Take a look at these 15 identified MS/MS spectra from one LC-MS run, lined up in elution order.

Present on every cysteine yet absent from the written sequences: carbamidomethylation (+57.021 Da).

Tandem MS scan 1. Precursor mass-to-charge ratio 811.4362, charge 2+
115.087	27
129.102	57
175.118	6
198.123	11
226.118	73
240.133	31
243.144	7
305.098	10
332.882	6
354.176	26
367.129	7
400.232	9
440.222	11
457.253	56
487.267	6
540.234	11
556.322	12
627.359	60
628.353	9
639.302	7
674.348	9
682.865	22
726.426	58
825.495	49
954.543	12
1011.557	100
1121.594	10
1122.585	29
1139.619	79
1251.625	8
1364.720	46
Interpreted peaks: [(1011.557, "y11"), (1139.619, "y12"), (226.118, "internal PQ"), (627.359, "y7"), (726.426, "y8"), (457.253, "y5"), (825.495, "y9"), (1364.720, "y14"), (240.133, "b2-H2O"), (1122.585, "y12-NH3"), (354.176, "internal PQQ"), (682.865, "y14²⁺"), (954.543, "y10"), (556.322, "y6"), (198.123, "internal PQ-CO"), (440.222, "y5-NH3"), (1121.594, "y12-H2O"), (400.232, "y4"), (674.348, "y14-NH3²⁺"), (175.118, "y1")]
Matches:
1. EKPQQGEVVAVGPGAR (very high)
Modifications: none | Chemical formula: C69H116N22O23 | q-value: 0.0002

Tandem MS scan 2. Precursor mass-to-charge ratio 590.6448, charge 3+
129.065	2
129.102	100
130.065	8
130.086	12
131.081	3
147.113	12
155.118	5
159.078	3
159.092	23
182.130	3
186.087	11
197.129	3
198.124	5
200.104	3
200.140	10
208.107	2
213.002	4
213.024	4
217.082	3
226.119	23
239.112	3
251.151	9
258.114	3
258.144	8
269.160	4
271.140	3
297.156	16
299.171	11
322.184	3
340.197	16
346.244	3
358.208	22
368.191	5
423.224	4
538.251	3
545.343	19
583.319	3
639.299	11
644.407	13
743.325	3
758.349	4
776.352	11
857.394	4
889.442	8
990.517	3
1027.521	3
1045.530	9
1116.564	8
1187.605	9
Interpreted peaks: [(129.102, "y1-H2O"), (358.208, "b4"), (297.156, "internal APQ"), (340.197, "b4-H2O"), (130.086, "y1-NH3"), (147.113, "y1"), (299.171, "internal AAGV"), (639.299, "y5"), (776.352, "y6"), (1187.605, "y11"), (1045.530, "y9"), (258.144, "y2-H2O"), (1116.564, "y10"), (889.442, "y7"), (368.191, "internal APQA"), (758.349, "y6-H2O"), (269.160, "b3-H2O"), (423.224, "y3"), (200.104, "internal AAG"), (1027.521, "y9-H2O"), (538.251, "y4"), (159.078, "b2"), (583.319, "b6"), (131.081, "a2"), (271.140, "internal QAA")]
Matches:
1. GTKAPQAAGVIHTDFEK (very high)
Modifications: none | Chemical formula: C78H124N22O25 | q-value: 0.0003

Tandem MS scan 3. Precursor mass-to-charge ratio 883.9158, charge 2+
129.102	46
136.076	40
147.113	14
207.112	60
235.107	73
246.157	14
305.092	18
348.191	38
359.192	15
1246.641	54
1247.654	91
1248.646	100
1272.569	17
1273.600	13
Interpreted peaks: [(235.107, "b2"), (207.112, "a2"), (129.102, "y1-H2O"), (348.191, "b3"), (1272.569, "y12"), (359.192, "y3"), (147.113, "y1")]
Matches:
1. SFLFTSESVSEGHPDK (high)
Modifications: none | Chemical formula: C78H115N19O28 | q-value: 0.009

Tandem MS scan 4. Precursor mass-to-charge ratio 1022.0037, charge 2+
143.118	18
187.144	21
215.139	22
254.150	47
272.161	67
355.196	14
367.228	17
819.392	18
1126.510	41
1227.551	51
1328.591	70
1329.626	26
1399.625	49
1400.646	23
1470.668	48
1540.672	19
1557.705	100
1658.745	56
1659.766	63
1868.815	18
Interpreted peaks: [(1557.705, "y14"), (1328.591, "y11"), (272.161, "b3"), (1658.745, "y15"), (1227.551, "y10"), (1399.625, "y12"), (1470.668, "y13"), (254.150, "b3-H2O"), (1126.510, "y9"), (215.139, "internal IT"), (187.144, "internal IT-CO"), (1540.672, "y14-NH3"), (143.118, "a2"), (819.392, "y7"), (367.228, "b4-H2O")]
Matches:
1. GITITSAATTCFWTGRDGK (high)
Modifications: only the fixed ones | Chemical formula: C88H139N25O29S | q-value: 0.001

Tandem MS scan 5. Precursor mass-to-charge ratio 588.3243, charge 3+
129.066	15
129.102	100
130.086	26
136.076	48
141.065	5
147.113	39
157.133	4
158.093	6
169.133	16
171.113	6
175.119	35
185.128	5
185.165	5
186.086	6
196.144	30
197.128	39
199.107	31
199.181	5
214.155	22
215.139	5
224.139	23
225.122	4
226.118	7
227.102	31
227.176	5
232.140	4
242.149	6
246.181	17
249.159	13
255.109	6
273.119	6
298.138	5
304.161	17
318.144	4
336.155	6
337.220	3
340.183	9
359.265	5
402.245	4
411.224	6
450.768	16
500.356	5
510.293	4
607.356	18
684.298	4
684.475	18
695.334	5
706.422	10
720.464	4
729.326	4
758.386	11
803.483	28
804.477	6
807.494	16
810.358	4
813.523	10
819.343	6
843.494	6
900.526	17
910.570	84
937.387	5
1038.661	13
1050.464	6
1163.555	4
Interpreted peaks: [(129.102, "y1-H2O"), (147.113, "y1"), (130.086, "y1-NH3"), (224.139, "b2-H2O"), (214.155, "a2"), (246.181, "y2"), (807.494, "y7"), (242.149, "b2"), (359.265, "y3"), (695.334, "b7-H2O"), (720.464, "y6"), (225.122, "b2-NH3"), (810.358, "b8-H2O"), (337.220, "b3-H2O")]
Matches:
1. QLLGADDDKSTFLLVK (high)
Modifications: none | Chemical formula: C79H131N19O26 | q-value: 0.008

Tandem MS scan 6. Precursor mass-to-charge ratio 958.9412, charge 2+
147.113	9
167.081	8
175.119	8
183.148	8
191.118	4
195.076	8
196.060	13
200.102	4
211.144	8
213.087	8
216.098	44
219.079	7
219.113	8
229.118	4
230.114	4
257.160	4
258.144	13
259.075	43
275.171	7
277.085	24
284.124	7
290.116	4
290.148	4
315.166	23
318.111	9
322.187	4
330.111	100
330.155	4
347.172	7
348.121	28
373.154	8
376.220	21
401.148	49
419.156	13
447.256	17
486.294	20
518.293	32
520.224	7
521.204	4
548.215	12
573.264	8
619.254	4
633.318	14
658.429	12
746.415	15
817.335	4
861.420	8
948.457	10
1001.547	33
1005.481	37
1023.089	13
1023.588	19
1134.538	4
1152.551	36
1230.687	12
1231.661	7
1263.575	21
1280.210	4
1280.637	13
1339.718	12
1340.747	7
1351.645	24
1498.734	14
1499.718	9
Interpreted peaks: [(330.111, "b3-H2O"), (401.148, "b4-H2O"), (259.075, "b2-H2O"), (1005.481, "y10"), (1152.551, "y11"), (518.293, "y5"), (348.121, "b3"), (1351.645, "y13"), (277.085, "b2"), (376.220, "y3"), (1263.575, "y12-NH3"), (447.256, "y4"), (746.415, "y7"), (1498.734, "y14"), (633.318, "y6"), (258.144, "y2-NH3"), (419.156, "b4"), (548.215, "b5-H2O"), (948.457, "y9"), (147.113, "y1"), (219.113, "internal AF"), (213.087, "b2-CH4SO"), (573.264, "b6-CH4SO"), (861.420, "y8"), (347.172, "internal FAQ"), (219.079, "internal M[+15.9949]A"), (275.171, "y2"), (284.124, "b3-CH4SO"), (229.118, "internal DL"), (290.148, "internal AAF"), (290.116, "internal M[+15.9949]AA"), (200.102, "internal AQ"), (230.114, "internal TQ"), (1134.538, "y11-H2O"), (257.160, "y2-H2O"), (619.254, "b6-H2O"), (191.118, "internal AF-CO")]
Matches:
1. EM[+15.9949]AAFAQFGSDLDAATQK (very high)
Modifications: oxidation on M2 | Chemical formula: C82H125N21O30S | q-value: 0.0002

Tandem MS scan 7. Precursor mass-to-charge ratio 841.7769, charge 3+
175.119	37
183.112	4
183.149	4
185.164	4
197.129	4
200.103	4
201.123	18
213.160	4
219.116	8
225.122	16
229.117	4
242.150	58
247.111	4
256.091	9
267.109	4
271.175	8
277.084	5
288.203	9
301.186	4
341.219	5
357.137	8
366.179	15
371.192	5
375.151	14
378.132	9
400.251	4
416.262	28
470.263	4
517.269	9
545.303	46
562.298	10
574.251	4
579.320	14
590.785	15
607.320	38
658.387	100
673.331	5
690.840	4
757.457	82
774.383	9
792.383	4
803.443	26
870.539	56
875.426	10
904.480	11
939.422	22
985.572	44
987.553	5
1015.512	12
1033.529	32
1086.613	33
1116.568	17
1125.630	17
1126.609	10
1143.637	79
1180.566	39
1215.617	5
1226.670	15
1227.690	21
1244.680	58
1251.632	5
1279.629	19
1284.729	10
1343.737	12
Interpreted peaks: [(658.387, "y5"), (757.457, "y6"), (1143.637, "y10"), (242.150, "b2"), (1244.680, "y11"), (870.539, "y7"), (545.303, "y4"), (985.572, "y8"), (1180.566, "b10"), (607.320, "b5"), (175.119, "y1"), (1086.613, "y9"), (1033.529, "b9"), (416.262, "y3"), (803.443, "b7"), (1279.629, "b11"), (201.123, "internal VT"), (1116.568, "b10-CH4SO"), (1125.630, "y10-H2O"), (225.122, "b2-NH3"), (1226.670, "y11-H2O"), (366.179, "internal VEH"), (590.785, "b10²⁺"), (579.320, "a5"), (375.151, "internal TGTD"), (1015.512, "b9-H2O"), (904.480, "b8"), (875.426, "b16-NH3²⁺"), (1126.609, "y10-NH3"), (378.132, "internal TEM[+15.9949]"), (517.269, "b9²⁺"), (288.203, "y2"), (271.175, "y2-NH3"), (219.116, "internal M[+15.9949]V-CO"), (341.219, "b3"), (371.192, "internal LEQ"), (1251.632, "a11"), (277.084, "internal EM[+15.9949]"), (185.164, "internal LV-CO"), (229.117, "internal VE"), (213.160, "internal LV"), (690.840, "b12²⁺"), (470.263, "b4"), (267.109, "internal EH"), (197.129, "internal PV"), (247.111, "internal M[+15.9949]V"), (574.251, "internal PVTEM[+15.9949]"), (183.112, "internal VT-H2O")]
Matches:
1. LQVEHPVTEM[+15.9949]VTGTDLVLEQIR (very high)
Modifications: oxidation on M10 | Chemical formula: C109H183N29O37S | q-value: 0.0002

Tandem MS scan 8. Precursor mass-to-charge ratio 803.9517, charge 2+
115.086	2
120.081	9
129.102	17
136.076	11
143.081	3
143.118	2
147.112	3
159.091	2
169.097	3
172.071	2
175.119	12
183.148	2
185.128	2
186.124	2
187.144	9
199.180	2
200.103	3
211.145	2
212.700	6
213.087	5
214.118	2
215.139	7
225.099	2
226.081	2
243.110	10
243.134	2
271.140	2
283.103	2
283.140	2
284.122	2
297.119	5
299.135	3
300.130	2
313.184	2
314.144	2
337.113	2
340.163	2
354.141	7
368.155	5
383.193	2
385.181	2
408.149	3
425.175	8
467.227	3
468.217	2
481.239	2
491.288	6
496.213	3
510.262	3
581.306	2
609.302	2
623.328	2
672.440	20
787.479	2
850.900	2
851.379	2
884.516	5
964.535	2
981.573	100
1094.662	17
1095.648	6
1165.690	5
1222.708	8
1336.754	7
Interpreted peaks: [(981.573, "y9"), (672.440, "y6"), (1094.662, "y10"), (175.119, "y1"), (243.110, "internal QN"), (1222.708, "y12"), (425.175, "b5-NH3"), (1336.754, "y13"), (491.288, "y9²⁺"), (884.516, "y8"), (368.155, "b4-NH3"), (1165.690, "y11"), (213.087, "internal PD"), (200.103, "internal AQ"), (143.081, "b2"), (496.213, "b6-NH3"), (185.128, "internal AL"), (964.535, "y9-NH3"), (183.148, "internal LP-CO"), (271.140, "b3"), (609.302, "b7-NH3"), (115.086, "a2"), (314.144, "internal AQN"), (300.130, "internal QNG"), (172.071, "internal NG"), (211.145, "internal LP"), (385.181, "b4")]
Matches:
1. AAQNGALPPDLSLIAR (very high)
Modifications: none | Chemical formula: C70H119N21O22 | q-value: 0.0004

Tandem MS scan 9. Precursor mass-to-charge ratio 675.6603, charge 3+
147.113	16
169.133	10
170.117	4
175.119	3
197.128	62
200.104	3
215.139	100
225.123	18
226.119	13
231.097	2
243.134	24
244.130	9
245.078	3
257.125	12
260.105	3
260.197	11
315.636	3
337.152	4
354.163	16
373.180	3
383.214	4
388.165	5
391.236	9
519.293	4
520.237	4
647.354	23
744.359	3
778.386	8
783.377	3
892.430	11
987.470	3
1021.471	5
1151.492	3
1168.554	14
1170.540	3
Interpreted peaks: [(215.139, "a2"), (243.134, "b2"), (647.354, "y6"), (225.123, "b2-H2O"), (354.163, "b3-H2O"), (147.113, "y1"), (1168.554, "y10"), (257.125, "internal GAQ"), (892.430, "y8"), (260.197, "y2"), (391.236, "y3"), (244.130, "internal DK"), (778.386, "y7"), (388.165, "internal MGAQ"), (1021.471, "y9"), (519.293, "y4"), (520.237, "internal EDKF"), (245.078, "internal ED"), (200.104, "internal AQ"), (987.470, "b8-NH3"), (260.105, "internal QM")]
Matches:
1. EIELEDKFENMGAQMLK (very high)
Modifications: none | Chemical formula: C87H141N21O30S2 | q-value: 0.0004

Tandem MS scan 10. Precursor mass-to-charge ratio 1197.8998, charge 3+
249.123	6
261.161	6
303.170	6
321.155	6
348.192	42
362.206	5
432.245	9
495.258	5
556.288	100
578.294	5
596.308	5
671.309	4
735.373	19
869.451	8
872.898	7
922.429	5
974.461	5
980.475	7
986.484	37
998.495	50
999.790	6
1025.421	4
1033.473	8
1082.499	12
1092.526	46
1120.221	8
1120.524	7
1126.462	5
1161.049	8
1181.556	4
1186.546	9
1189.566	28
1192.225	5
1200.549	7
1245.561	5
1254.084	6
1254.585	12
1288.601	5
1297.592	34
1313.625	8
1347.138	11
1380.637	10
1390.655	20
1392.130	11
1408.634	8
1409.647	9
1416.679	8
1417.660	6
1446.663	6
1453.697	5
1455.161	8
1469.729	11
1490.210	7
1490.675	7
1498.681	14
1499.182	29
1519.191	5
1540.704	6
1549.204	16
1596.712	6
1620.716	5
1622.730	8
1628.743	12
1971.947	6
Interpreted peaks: [(556.288, "y4"), (998.495, "b9"), (1092.526, "y18²⁺"), (348.192, "b3"), (986.484, "y16²⁺"), (1297.592, "b23²⁺"), (1499.182, "y26²⁺ M+1"), (1189.566, "y20²⁺"), (1390.655, "y24²⁺"), (735.373, "y12²⁺"), (1549.204, "y27²⁺"), (1498.681, "y26²⁺"), (1254.585, "y21²⁺ M+1"), (1469.729, "y12"), (1347.138, "y23²⁺"), (1380.637, "a13"), (1409.647, "b13 M+1"), (869.451, "y7"), (1161.049, "y19²⁺"), (1408.634, "b13"), (1622.730, "y28²⁺"), (1313.625, "y11"), (1455.161, "y25²⁺"), (1200.549, "y10"), (980.475, "b9-H2O"), (872.898, "y14²⁺"), (1254.084, "y21²⁺"), (249.123, "internal FT"), (1540.704, "y27-NH3²⁺"), (1446.663, "y25-NH3²⁺"), (261.161, "internal FL"), (321.155, "y2-NH3"), (1971.947, "y16"), (922.429, "y15²⁺"), (578.294, "b5-H2O"), (495.258, "b4"), (362.206, "internal LFT"), (1245.561, "y21-NH3²⁺"), (596.308, "b5"), (1620.716, "b15"), (1192.225, "prec-NH3³⁺"), (1288.601, "b23-H2O²⁺"), (671.309, "y5")]
Matches:
1. SFLFTSESVSEGHPDKVCDRISDEVVDAFYR (very high)
Modifications: only the fixed ones | Chemical formula: C157H235N41O54S | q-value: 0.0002

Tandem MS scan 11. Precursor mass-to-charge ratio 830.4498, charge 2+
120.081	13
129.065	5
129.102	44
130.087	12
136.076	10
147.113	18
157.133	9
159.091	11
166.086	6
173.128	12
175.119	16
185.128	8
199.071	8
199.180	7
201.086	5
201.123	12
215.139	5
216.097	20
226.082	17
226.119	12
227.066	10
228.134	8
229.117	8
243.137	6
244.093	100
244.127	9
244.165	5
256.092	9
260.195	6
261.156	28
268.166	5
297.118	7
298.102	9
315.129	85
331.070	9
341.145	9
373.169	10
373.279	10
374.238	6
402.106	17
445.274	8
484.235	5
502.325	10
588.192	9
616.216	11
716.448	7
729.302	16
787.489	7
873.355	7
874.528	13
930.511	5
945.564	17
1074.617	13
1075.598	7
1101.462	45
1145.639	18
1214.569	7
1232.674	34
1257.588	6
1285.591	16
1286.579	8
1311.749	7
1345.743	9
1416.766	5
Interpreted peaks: [(244.093, "b2"), (315.129, "b3"), (129.102, "y1-H2O"), (1232.674, "y12"), (216.097, "a2"), (147.113, "y1"), (1145.639, "y11"), (226.082, "b2-H2O"), (945.564, "y9"), (1074.617, "y10"), (874.528, "y8"), (201.123, "internal LS"), (130.087, "y1-NH3"), (173.128, "internal LS-CO"), (227.066, "b2-NH3"), (373.279, "y3"), (502.325, "y4"), (1345.743, "y13"), (157.133, "internal AL-CO"), (298.102, "b3-NH3"), (185.128, "internal AL"), (297.118, "b3-H2O"), (787.489, "y7"), (716.448, "y6"), (260.195, "y2"), (215.139, "internal TL"), (1416.766, "y14"), (201.086, "internal EA")]
Matches:
1. NEALSAEASATLELLK (high)
Modifications: none | Chemical formula: C71H122N18O27 | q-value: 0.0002

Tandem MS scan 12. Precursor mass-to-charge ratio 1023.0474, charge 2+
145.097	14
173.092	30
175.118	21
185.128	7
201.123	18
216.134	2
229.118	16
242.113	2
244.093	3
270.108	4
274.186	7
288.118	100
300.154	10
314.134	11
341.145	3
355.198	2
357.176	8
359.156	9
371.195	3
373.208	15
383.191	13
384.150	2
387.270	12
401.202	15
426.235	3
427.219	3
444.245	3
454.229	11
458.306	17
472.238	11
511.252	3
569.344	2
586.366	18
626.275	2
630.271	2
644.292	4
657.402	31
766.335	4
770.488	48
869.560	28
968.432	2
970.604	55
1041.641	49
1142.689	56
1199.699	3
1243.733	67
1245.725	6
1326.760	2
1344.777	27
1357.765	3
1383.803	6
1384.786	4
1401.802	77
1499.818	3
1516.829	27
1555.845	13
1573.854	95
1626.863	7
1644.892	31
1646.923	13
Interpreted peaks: [(288.118, "b3"), (1573.854, "y16"), (1401.802, "y14"), (1243.733, "y12"), (1142.689, "y11"), (970.604, "y9"), (1041.641, "y10"), (770.488, "y7"), (657.402, "y6"), (1644.892, "y17"), (173.092, "b2"), (869.560, "y8"), (1516.829, "y15"), (1344.777, "y13"), (175.118, "y1"), (201.123, "internal TV"), (586.366, "y5"), (458.306, "y4"), (229.118, "internal DL"), (401.202, "b4"), (373.208, "a4"), (145.097, "a2"), (383.191, "b4-H2O"), (1555.845, "y16-H2O"), (387.270, "y3"), (454.229, "b5-H2O"), (472.238, "b5"), (300.154, "internal ADL"), (357.176, "internal DLAG"), (274.186, "y2"), (1626.863, "y17-H2O"), (185.128, "internal LA"), (1383.803, "y14-H2O"), (644.292, "b7"), (270.108, "b3-H2O"), (1384.786, "y14-NH3"), (444.245, "a5"), (511.252, "b6-H2O"), (244.093, "internal AGD"), (1499.818, "y15-NH3"), (371.195, "internal ADLA"), (569.344, "y5-NH3"), (1326.760, "y13-H2O"), (626.275, "b7-H2O")]
Matches:
1. TADLAGDGTTTATVLAQAIVR (very high)
Modifications: none | Chemical formula: C86H149N25O32 | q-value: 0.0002

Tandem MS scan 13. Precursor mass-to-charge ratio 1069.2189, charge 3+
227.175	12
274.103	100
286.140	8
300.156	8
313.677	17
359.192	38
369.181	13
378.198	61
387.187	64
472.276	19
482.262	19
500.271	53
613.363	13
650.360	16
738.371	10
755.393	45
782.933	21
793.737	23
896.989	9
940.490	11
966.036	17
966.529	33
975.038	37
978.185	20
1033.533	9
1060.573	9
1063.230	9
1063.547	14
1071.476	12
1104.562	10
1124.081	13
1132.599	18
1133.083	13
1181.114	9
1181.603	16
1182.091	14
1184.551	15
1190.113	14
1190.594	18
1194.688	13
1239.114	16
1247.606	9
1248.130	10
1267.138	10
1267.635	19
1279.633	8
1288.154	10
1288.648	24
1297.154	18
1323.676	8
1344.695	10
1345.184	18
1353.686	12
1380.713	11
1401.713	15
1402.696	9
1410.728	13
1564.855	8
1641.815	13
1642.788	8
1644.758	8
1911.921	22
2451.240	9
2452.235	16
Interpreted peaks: [(274.103, "b3"), (387.187, "b4"), (378.198, "y6²⁺"), (500.271, "b5"), (755.393, "y6"), (359.192, "a4"), (975.038, "y17²⁺"), (966.529, "y17-NH3²⁺"), (1288.648, "y23-NH3²⁺"), (782.933, "y14²⁺"), (978.185, "y26³⁺"), (482.262, "b5-H2O"), (472.276, "a5"), (1132.599, "y20²⁺"), (1297.154, "y23²⁺"), (1345.184, "y24-NH3²⁺"), (966.036, "y17-H2O²⁺"), (313.677, "y5²⁺"), (1239.114, "y22-NH3²⁺"), (1181.603, "y21-NH3²⁺"), (2452.235, "b23 M+1"), (1401.713, "y25-NH3²⁺"), (1063.547, "prec-NH3³⁺"), (1190.113, "y21²⁺"), (1641.815, "b15"), (369.181, "b4-H2O"), (1124.081, "y20-NH3²⁺"), (613.363, "b6"), (1353.686, "y24²⁺"), (227.175, "internal IL"), (738.371, "y6-NH3"), (1288.154, "y23-H2O²⁺"), (1344.695, "y24-H2O²⁺"), (1063.230, "prec-H2O³⁺"), (1247.606, "y22²⁺"), (2451.240, "b23"), (1181.114, "y21-H2O²⁺"), (1564.855, "y14"), (300.156, "internal ADI")]
Matches:
1. SADILIVDDEADIRDLVAGILQDEGHRTR (high)
Modifications: none | Chemical formula: C135H225N41O49 | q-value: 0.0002

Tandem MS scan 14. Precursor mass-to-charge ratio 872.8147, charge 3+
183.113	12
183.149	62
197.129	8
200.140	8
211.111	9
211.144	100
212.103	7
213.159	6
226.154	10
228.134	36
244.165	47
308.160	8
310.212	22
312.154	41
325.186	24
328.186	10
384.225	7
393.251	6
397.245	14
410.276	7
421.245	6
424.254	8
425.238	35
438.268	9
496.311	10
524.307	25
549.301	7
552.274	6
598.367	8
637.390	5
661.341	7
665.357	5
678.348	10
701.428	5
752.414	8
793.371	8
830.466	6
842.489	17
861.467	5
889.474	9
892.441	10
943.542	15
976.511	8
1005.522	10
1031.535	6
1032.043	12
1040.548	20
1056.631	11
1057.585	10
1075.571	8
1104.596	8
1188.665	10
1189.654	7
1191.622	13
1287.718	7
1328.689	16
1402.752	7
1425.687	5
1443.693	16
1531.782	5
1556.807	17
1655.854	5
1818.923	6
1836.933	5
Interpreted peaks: [(244.165, "y2"), (312.154, "internal PVD"), (228.134, "b2"), (425.238, "internal PVDL"), (524.307, "internal PVDLV"), (325.186, "b3"), (310.212, "internal PLV"), (1040.548, "y19²⁺"), (1556.807, "y14"), (1328.689, "y12"), (1443.693, "y13"), (1191.622, "y11"), (1032.043, "y19-NH3²⁺"), (226.154, "y2-H2O"), (328.186, "y3-NH3"), (678.348, "y6"), (1005.522, "y9"), (892.441, "y8"), (438.268, "b4"), (211.111, "b2-NH3"), (1104.596, "y10"), (308.160, "b3-NH3"), (793.371, "y7"), (200.140, "a2"), (424.254, "internal NPLV"), (410.276, "a4"), (384.225, "y4-H2O"), (549.301, "y5"), (1031.535, "y19-H2O²⁺"), (830.466, "b8-H2O"), (421.245, "b4-NH3"), (1655.854, "y15"), (637.390, "internal PVDLVI"), (1425.687, "y13-H2O")]
Matches:
1. INPLVPVDLVIDHSVIVDEFGTPK (very high)
Modifications: none | Chemical formula: C121H194N28O36 | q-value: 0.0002

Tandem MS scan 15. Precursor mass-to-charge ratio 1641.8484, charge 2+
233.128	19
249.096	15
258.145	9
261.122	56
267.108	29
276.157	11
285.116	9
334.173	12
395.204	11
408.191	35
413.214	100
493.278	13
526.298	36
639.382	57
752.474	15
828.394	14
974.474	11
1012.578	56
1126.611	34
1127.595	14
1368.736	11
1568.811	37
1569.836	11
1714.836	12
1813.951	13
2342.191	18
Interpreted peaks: [(413.214, "y3"), (639.382, "y5"), (1012.578, "y8"), (261.122, "internal PY"), (1568.811, "y13"), (526.298, "y4"), (408.191, "internal PYF"), (1126.611, "y9"), (267.108, "internal HE"), (233.128, "internal PY-CO"), (2342.191, "y20"), (249.096, "internal HE-H2O"), (752.474, "y6"), (828.394, "b7"), (493.278, "internal LIHE"), (1714.836, "b15"), (334.173, "b3"), (395.204, "y3-H2O"), (1368.736, "y11"), (276.157, "y2"), (258.145, "y2-H2O")]
Matches:
1. GYLSPYFITNADKMIAELENPYILIHEK (high)
Modifications: none | Chemical formula: C153H232N34O44S | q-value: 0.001

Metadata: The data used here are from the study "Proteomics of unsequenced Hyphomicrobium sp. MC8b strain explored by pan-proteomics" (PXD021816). The sample material stems from Hyphomicrobium sp. MC8b. Differential label-free shotgun proteomics of the unsequenced dichloromethane-degrading bacterium Hyphomicrobium sp. MC8b grown with dichloromethane or methanol as sole carbon source (five biological replicates each in the study), searched against a pan-proteome database of 13 Hyphomicrobium genomes. The aim was to identify proteins needed for dichloromethane degradation, notably the DcmA dehalogenase. Conditions of this sample: strain: MC8b; material: cells; medium: mineral minimal medium; time: exponential phase; genome: PRJEB40967. Proteins were proteolysed with trypsin. Spectrometer: Q Exactive HF.